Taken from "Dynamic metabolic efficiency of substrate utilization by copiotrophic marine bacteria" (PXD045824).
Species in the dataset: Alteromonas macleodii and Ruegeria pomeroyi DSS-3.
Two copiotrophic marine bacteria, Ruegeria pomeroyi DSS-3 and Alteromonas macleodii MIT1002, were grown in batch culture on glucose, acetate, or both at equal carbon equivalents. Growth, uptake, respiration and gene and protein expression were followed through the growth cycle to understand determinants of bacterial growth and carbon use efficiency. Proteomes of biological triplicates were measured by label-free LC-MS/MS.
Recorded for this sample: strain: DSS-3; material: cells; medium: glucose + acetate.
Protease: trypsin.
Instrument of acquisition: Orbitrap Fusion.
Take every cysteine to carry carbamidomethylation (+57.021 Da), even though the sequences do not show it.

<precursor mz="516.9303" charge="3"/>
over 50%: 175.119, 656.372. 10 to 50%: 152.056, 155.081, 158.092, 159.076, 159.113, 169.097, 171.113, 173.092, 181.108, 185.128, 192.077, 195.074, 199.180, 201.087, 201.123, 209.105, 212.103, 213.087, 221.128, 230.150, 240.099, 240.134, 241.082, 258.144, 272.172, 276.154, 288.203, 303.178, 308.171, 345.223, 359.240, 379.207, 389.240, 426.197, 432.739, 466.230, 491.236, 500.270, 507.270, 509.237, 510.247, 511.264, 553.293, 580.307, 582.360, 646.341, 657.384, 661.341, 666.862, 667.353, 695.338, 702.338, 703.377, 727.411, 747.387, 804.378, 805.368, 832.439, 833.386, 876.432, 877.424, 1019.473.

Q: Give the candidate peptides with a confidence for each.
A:
- QESVTKETEQLEK: 99%

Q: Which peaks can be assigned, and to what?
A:
y2+ 276.154
y3+ 389.240
y5+ 646.341
y6+ 747.387
y7+ 876.432
y9++ 553.293
y2-H2O+ 258.144
y4-NH3+ 500.270
b2-H2O+ 240.099
b2-NH3+ 241.082
b4-H2O+ 426.197

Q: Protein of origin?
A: Membrane fusion protein (MFP) family protein (SPO3729, Q5LM35, Ruegeria pomeroyi), residues 149 to 161.